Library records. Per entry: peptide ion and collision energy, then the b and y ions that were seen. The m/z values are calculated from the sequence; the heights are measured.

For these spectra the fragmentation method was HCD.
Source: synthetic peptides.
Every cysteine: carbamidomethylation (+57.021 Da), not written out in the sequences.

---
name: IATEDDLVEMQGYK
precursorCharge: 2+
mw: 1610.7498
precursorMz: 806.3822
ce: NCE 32
mz_values: [147.113, 185.128, 286.176, 310.176, 367.198, 495.256, 530.246, 626.297, 645.273, 755.339, 758.357, 854.408, 967.492, 1082.519, 1197.546, 1326.588, 1427.636, 1498.673]
intensity_values: [0.130, 1.000, 0.160, 0.080, 0.360, 0.250, 0.040, 0.540, 0.140, 0.940, 0.040, 0.880, 0.340, 0.540, 0.700, 0.320, 0.500, 0.190]
annotation: ["y1", "b2", "b3", "y2", "y3", "y4", "b5", "y5", "b6", "y6", "b7", "y7", "y8", "y9", "y10", "y11", "y12", "y13"]

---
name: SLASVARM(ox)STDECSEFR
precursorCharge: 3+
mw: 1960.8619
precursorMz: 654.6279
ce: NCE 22
mz_values: [201.123, 272.160, 322.187, 349.650, 359.193, 451.230, 458.261, 460.237, 471.685, 510.761, 538.262, 568.274, 632.796, 698.293, 712.811, 717.293, 752.811, 802.346, 827.335, 845.862, 881.380, 919.467, 942.362, 1020.514, 1043.410, 1135.541]
intensity_values: [0.270, 0.100, 0.020, 0.010, 0.030, 0.020, 0.020, 0.010, 0.020, 0.020, 0.050, 0.040, 0.040, 0.060, 0.020, 0.050, 0.240, 0.130, 0.040, 0.410, 1.000, 0.010, 0.080, 0.010, 0.020, 0.010]
annotation: ["b2", "b3", "y2", "y5^2+", "b4", "y3", "b5", "b9^2+", "y7^2+", "b10^2+", "y4", "b11^2+", "b12^2+", "y5", "b13^2+", "y11^2+", "y12^2+", "y13^2+", "y6", "y14^2+", "y15^2+", "b9", "y7", "b10", "y8", "b11"]

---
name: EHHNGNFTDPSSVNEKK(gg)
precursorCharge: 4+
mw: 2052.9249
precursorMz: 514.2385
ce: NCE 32
mz_values: [261.156, 267.109, 288.120, 316.672, 334.845, 345.141, 366.206, 389.251, 404.168, 409.722, 418.675, 441.850, 453.238, 469.199, 501.764, 518.211, 518.293, 526.713, 559.278, 575.232, 618.755, 632.336, 683.336, 689.275, 731.405, 818.437, 836.343, 905.469, 937.391, 1002.521, 1052.418]
intensity_values: [0.200, 0.140, 0.030, 0.020, 0.020, 0.230, 0.040, 0.280, 0.170, 0.020, 0.280, 0.020, 0.020, 0.130, 0.600, 0.560, 0.250, 1.000, 0.070, 0.150, 0.080, 0.840, 0.020, 0.310, 0.190, 0.280, 0.130, 0.240, 0.070, 0.080, 0.380]
annotation: ["y1", "b2", "b5^2+", "y4^2+", "y8^3+", "b6^2+", "y5^2+", "y2", "b3", "y6^2+", "b7^2+", "b12^3+", "y7^2+", "b8^2+", "y8^2+", "b4", "y3", "b9^2+", "y9^2+", "b5", "b11^2+", "y4", "y11^2+", "b6", "y5", "y6", "b7", "y7", "b8", "y8", "b9"]

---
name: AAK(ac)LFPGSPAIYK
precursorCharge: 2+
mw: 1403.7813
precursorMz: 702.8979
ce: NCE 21
mz_values: [147.113, 310.176, 313.187, 426.271, 573.340, 591.350, 631.861, 670.392, 735.404, 814.446, 832.456, 979.525, 1092.609, 1095.620]
intensity_values: [0.010, 0.060, 0.480, 0.300, 0.410, 0.040, 0.160, 0.010, 0.030, 0.030, 1.000, 0.530, 0.290, 0.040]
annotation: ["y1", "y2", "b3", "b4", "b5", "y5", "y11^2+", "b6", "y7", "b8", "y8", "y9", "y10", "b11"]

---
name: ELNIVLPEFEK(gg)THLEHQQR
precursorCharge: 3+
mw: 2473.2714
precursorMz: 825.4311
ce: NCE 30
mz_values: [175.119, 243.134, 303.178, 357.177, 431.236, 470.261, 568.295, 569.329, 645.837, 682.413, 697.338, 710.358, 783.892, 810.422, 848.414, 896.940, 947.481, 953.482, 1003.016, 1048.528, 1059.558, 1116.580, 1290.666, 1419.709, 1792.873]
intensity_values: [0.030, 0.060, 0.010, 0.210, 0.020, 0.090, 0.070, 0.060, 0.030, 0.010, 0.060, 0.020, 0.090, 0.040, 0.030, 1.000, 0.070, 0.440, 0.320, 0.060, 0.060, 0.050, 0.020, 0.010, 0.010]
annotation: ["y1", "b2", "y2", "b3", "y3", "b4", "y4", "b5", "y9^2+", "b6", "y5", "y10^2+", "y11^2+", "y6", "y12^2+", "y13^2+", "y7", "y14^2+", "y15^2+", "y8", "y16^2+", "y17^2+", "y9", "y10", "y13"]

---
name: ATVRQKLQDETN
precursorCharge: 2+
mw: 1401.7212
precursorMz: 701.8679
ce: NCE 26
mz_values: [133.061, 173.092, 234.108, 363.151, 428.262, 463.283, 478.178, 520.796, 556.320, 585.317, 606.237, 615.826, 635.841, 666.349, 684.415, 719.321, 797.499, 847.416, 925.558, 1040.585, 1131.575, 1169.627]
intensity_values: [0.090, 0.030, 0.260, 0.080, 0.090, 0.100, 0.110, 0.380, 0.130, 0.500, 0.160, 0.030, 1.000, 0.030, 0.240, 0.130, 0.400, 0.050, 0.360, 0.250, 0.040, 0.170]
annotation: ["y1", "b2", "y2", "y3", "b4", "b8^2+", "y4", "b9^2+", "b5", "b10^2+", "y5", "y10^2+", "b11^2+", "y11^2+", "b6", "y6", "b7", "y7", "b8", "b9", "y9", "b10"]

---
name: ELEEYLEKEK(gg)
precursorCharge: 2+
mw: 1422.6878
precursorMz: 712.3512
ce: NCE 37
mz_values: [243.134, 501.219, 518.293, 647.336, 760.420, 777.367, 923.483, 1034.504, 1052.526, 1181.568]
intensity_values: [0.650, 0.180, 1.000, 0.810, 0.850, 0.160, 0.780, 0.130, 0.370, 0.390]
annotation: ["b2", "b4", "y3", "y4", "y5", "b6", "y6", "b8", "y7", "y8"]